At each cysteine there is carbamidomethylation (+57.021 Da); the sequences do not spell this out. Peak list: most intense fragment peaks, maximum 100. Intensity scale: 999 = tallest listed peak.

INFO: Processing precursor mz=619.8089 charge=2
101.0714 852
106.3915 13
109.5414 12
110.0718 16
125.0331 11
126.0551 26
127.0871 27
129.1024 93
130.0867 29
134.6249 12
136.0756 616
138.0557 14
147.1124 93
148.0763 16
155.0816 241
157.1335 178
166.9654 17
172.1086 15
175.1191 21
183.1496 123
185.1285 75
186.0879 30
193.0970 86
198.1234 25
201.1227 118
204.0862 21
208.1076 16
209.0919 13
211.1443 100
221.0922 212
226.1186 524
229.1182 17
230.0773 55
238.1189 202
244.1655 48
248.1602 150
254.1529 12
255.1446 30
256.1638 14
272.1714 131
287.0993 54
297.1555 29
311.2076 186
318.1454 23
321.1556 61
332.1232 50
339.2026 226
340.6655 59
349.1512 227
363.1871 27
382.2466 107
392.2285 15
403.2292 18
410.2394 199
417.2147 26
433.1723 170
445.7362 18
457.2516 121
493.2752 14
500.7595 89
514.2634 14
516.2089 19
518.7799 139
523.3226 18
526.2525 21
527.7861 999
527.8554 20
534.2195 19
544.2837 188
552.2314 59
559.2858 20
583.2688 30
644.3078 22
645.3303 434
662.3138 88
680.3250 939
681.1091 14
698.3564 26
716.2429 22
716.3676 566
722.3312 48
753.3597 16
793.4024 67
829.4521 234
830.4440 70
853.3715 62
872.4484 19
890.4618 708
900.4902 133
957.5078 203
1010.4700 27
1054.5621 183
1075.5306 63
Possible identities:
* YGQPLPGYDTK	almost certain, 99%
Calculated mass: 1237.5979 Da | Bond coverage: 10 of 10 | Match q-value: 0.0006 | From protein: Insulin-like growth factor-binding protein 3 (Igfbp3, P47878) | Protein positions: 269-279
Fragment assignments:
680.3250 → y6
101.0714 → immonium Q
890.4618 → y8
136.0756 → immonium Y
349.1512 → b3
221.0922 → b2
433.1723 → internal PGYD
248.1602 → y2
129.1024 → y1-H2O
147.1124 → y1
500.7595 → y9-H2O²⁺
662.3138 → y6-H2O
193.0970 → a2
793.4024 → y7
1075.5306 → y10
321.1556 → a3
340.6655 → y6²⁺
332.1232 → b3-NH3
583.2688 → y5
130.0867 → y1-NH3
363.1871 → y3
318.1454 → internal PGY
526.2525 → y4
559.2858 → b5
872.4484 → y8-H2O
534.2195 → internal PGYDT
445.7362 → y8²⁺
Probable co-eluting peptide: ALPGALATSGQPR/2 at m/z 619.85, with y1 175.1191, b2 185.1285, y2 272.1714, b4 339.2026, b5 410.2394, y4 457.2516, b6 523.3226, y5 544.2837, y6 645.3303, y7 716.3676, y8 829.4521, y9 900.4902, y10 957.5078, y11 1054.5621

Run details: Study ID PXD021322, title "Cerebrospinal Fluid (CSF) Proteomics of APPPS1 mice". Organism(s): Mus musculus. Sample details: material: cerebrospinal fluid; time: adult. Proteins were digested with trypsin. The spectra come from Q Exactive, and fragmentation was by HCD.